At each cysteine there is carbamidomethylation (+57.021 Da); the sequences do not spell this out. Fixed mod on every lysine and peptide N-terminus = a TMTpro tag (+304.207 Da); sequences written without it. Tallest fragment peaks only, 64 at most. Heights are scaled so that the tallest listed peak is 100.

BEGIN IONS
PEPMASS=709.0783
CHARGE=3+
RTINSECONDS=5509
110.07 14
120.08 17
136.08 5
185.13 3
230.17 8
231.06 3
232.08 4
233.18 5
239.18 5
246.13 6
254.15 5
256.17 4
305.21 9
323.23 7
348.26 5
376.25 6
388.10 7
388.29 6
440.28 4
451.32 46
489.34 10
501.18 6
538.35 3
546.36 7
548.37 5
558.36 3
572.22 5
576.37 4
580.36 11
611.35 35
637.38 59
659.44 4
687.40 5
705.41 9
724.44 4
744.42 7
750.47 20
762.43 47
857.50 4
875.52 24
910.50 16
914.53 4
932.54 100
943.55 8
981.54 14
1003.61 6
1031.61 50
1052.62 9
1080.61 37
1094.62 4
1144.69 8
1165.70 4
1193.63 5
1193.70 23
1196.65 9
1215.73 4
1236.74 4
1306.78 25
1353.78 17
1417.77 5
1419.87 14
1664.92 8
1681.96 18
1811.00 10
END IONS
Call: ALSEGLGVIACIGEK 0.99
Matched intensity: 60% | Bonds covered: 14 of 14 | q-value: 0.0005 | Observed mass: 2124.213 Da | Peptide ends: one end was not made by the enzyme
Fragment assignments: 451.32 -> y_1 | 580.36 -> y_2 | 637.38 -> y_3 | 750.47 -> y_4 | 910.50 -> y_5 | 981.54 -> y_6 | 1094.62 -> y_7 | 1193.70 -> y_8 | 376.25 -> b_1 | 489.34 -> b_2 | 576.37 -> b_3 | 705.41 -> b_4 | 762.43 -> b_5 | 875.52 -> b_6 | 932.54 -> b_7 | 1031.61 -> b_8 | 1144.69 -> b_9 | 1215.73 -> b_10 | 558.36 -> b_3-18 | 687.40 -> b_4-18 | 744.42 -> b_5-18 | 857.50 -> b_6-18 | 914.53 -> b_7-18 | 348.26 -> a_1 | 548.37 -> a_3 | 1003.61 -> a_8 | 185.13 -> int. IA | 232.08 -> int. AC | 305.21 -> cleaved tag

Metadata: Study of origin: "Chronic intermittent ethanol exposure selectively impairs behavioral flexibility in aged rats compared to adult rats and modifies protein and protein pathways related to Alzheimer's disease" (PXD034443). Sample: Rattus norvegicus. Recorded for this sample: material: hippocampus; time: aged (70 weeks old at start); tmt mix: ethanol gavage and water gavage rats; fraction: 10. Protein cleavage by trypsin. Source instrument: Q Exactive HF.